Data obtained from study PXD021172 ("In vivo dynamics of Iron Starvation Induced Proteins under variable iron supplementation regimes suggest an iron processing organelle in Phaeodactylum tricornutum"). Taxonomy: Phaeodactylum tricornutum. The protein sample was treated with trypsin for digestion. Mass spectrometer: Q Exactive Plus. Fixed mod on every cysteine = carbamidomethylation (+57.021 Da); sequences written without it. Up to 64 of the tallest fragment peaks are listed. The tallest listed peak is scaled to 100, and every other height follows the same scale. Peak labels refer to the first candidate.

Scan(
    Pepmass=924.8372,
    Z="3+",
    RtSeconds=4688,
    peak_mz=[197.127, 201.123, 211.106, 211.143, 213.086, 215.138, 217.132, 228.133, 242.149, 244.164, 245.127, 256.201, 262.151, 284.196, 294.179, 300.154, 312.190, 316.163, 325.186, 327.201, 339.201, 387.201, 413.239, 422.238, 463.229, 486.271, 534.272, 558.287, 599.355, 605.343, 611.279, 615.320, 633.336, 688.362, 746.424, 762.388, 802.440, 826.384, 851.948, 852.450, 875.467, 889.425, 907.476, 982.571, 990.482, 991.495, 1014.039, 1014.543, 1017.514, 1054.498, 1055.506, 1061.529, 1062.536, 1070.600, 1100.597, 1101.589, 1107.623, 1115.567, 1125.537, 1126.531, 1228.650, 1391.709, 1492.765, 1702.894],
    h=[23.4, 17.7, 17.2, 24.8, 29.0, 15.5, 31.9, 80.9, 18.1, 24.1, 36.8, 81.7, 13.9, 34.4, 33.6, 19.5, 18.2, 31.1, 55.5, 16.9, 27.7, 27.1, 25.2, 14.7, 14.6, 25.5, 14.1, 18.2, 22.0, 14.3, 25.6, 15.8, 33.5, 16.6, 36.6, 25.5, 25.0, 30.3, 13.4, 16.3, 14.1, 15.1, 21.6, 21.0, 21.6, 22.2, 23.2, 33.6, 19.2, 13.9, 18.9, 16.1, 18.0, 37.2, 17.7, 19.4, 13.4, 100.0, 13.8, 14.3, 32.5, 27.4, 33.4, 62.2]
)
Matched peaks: 1115.567 is y10+ | 1702.894 is y15+ | 325.186 is int. PVQ | 1070.600 is b10+ | 245.127 is b2+ | 746.424 is b7+ | 284.196 is int. AVL | 294.179 is int. PLT-H2O | 1014.543 is y18++ iso1 | 633.336 is b6+ | 1492.765 is y13+ | 1228.650 is y11+ | 217.132 is a2+ | 316.163 is int. PFA | 339.201 is int. QPL | 1391.709 is y12+ | 387.201 is int. PFAA | 486.271 is int. PFAAV | 802.440 is y7+ | 1014.039 is y18++ | 599.355 is int. PFAAVL | 907.476 is y16-NH3++ | 312.190 is int. PLT | 558.287 is y10++ | 242.149 is int. AAV | 852.450 is y15++ iso1 | 615.320 is b6-H2O+ | 422.238 is int. PVQP | 463.229 is b4+ | 605.343 is a6+ | 534.272 is b5+ | 851.948 is y15++
Sequence: FPFAAVLPVQPLTYLPTDDRGVEVK
Estimated probability: 90%
Mods: none
Calculated mass: 2771.4898 Da
Precursor error: -0.0 ppm
Share of listed intensity explained: 56%
Bond coverage: 11 of 24
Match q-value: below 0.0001
Organism: Phaeodactylum tricornutum
Measured neutral mass: 2771.490 Da
Residues the ladder does not order: F1-P2, F3-A4, P8-Q10, P11-L12, P16-D18, D19-K25